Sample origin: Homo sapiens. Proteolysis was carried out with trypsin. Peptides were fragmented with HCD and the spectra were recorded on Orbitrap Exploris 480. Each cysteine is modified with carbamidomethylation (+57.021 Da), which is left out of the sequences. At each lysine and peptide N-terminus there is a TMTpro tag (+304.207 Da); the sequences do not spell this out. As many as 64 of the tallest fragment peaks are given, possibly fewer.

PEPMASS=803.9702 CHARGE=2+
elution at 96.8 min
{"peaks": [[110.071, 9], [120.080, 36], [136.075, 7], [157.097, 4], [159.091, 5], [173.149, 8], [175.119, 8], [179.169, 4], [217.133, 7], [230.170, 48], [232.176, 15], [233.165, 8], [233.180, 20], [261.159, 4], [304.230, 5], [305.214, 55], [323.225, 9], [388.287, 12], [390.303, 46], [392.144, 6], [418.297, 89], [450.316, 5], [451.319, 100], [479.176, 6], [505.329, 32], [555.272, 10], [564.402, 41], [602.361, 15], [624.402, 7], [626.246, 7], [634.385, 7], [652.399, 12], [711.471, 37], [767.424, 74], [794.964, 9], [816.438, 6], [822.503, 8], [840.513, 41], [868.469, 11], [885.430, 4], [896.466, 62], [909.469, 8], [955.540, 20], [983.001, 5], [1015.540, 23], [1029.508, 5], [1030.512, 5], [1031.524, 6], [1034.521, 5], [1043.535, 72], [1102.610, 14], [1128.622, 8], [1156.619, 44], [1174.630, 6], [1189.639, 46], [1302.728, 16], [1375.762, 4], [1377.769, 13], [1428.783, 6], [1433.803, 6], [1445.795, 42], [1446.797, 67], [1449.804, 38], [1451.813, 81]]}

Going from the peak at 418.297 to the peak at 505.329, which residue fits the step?
The step is 87.032; serine (S) has residue mass 87.032 and matches it.

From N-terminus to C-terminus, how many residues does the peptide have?
Residue count: 8.

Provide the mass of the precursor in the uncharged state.
1605.926 Da. Working: subtract the proton mass 1.00728 from the m/z, then multiply by 2.

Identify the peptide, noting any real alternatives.
ISFDEFIK
How sure: very high

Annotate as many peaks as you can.
120.080 → imm(F)
233.165 → internal-FI-CO
261.159 → internal-FI
305.214 → tag ion
390.303 → a1
392.144 → internal-FDE
418.297 → b1
451.319 → y1
479.176 → internal-SFDE
505.329 → b2
564.402 → y2
624.402 → a3
634.385 → b3-H2O
652.399 → b3
711.471 → y3
767.424 → b4
794.964 → prec-H2O^2+
822.503 → y4-H2O
840.513 → y4
868.469 → a5
896.466 → b5
955.540 → y5
1015.540 → a6
1043.535 → b6
1102.610 → y6
1128.622 → a7
1156.619 → b7
1189.639 → y7

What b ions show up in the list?
b1, b2, b3, b4, b5, b6 and b7.

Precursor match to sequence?
Error -0.3 ppm vs. calculated m/z 803.9704.

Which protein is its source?
Plastin-2 (LCP1, P13796), residues 69 to 76.